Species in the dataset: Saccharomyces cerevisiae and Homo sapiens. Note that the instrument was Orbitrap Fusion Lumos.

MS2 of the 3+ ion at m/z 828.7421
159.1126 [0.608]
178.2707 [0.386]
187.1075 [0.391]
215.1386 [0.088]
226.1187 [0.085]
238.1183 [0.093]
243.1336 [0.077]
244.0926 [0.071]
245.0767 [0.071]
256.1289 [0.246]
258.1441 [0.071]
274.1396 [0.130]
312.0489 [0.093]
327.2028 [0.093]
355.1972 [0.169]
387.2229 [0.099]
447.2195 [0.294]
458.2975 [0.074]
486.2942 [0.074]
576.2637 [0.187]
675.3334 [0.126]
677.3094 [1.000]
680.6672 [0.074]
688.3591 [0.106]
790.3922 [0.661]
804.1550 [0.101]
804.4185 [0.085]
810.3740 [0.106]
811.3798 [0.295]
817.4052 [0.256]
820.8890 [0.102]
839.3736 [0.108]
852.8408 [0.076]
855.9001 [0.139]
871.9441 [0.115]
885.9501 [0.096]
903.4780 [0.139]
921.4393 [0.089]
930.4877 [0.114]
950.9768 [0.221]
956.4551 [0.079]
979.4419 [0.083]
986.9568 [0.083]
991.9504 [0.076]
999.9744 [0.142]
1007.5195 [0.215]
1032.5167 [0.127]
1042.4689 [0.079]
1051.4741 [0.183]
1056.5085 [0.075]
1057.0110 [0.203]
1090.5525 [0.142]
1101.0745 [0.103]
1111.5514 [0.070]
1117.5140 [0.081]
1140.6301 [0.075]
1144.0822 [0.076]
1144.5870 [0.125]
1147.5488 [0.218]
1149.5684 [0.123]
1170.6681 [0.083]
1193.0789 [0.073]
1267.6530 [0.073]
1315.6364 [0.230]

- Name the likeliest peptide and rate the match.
  VSSVLSALEGKS[+79.9663]VDELITEGNEK, very strong

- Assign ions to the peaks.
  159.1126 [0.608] [a2+]
178.2707 [0.386] [unknown]
187.1075 [0.391] [b2+]
215.1386 [0.088] [internal IT]
226.1187 [0.085] [unknown]
238.1183 [0.093] [unknown]
243.1336 [0.077] [internal LE]
244.0926 [0.071] [internal NE]
245.0767 [0.071] [internal DE]
256.1289 [0.246] [b3-H2O+]
258.1441 [0.071] [y2-H2O+]
274.1396 [0.130] [b3+]
312.0489 [0.093] [unknown]
327.2028 [0.093] [unknown]
355.1972 [0.169] [b4-H2O+]
387.2229 [0.099] [internal SSVL]
447.2195 [0.294] [y4+]
458.2975 [0.074] [a5+]
486.2942 [0.074] [b5+]
576.2637 [0.187] [y5+]
675.3334 [0.126] [unknown]
677.3094 [1.000] [y6+]
680.6672 [0.074] [unknown]
688.3591 [0.106] [unknown]
790.3922 [0.661] [y7+]
804.1550 [0.101] [unknown]
804.4185 [0.085] [unknown]
810.3740 [0.106] [unknown]
811.3798 [0.295] [unknown]
817.4052 [0.256] [unknown]
820.8890 [0.102] [unknown]
839.3736 [0.108] [unknown]
852.8408 [0.076] [unknown]
855.9001 [0.139] [unknown]
871.9441 [0.115] [y16-H3PO4++]
885.9501 [0.096] [unknown]
903.4780 [0.139] [y8+]
921.4393 [0.089] [unknown]
930.4877 [0.114] [unknown]
950.9768 [0.221] [y18-H3PO4++]
956.4551 [0.079] [y17++]
979.4419 [0.083] [unknown]
986.9568 [0.083] [unknown]
991.9504 [0.076] [unknown]
999.9744 [0.142] [y18++]
1007.5195 [0.215] [y19-H3PO4++]
1032.5167 [0.127] [y9+]
1042.4689 [0.079] [unknown]
1051.4741 [0.183] [unknown]
1056.5085 [0.075] [y19++]
1057.0110 [0.203] [unknown]
1090.5525 [0.142] [unknown]
1101.0745 [0.103] [unknown]
1111.5514 [0.070] [unknown]
1117.5140 [0.081] [unknown]
1140.6301 [0.075] [b12-H3PO4+]
1144.0822 [0.076] [y22-H3PO4++]
1144.5870 [0.125] [y22-H3PO4++ isotope]
1147.5488 [0.218] [y10+]
1149.5684 [0.123] [y21++]
1170.6681 [0.083] [unknown]
1193.0789 [0.073] [y22++]
1267.6530 [0.073] [unknown]
1315.6364 [0.230] [y12-H3PO4+]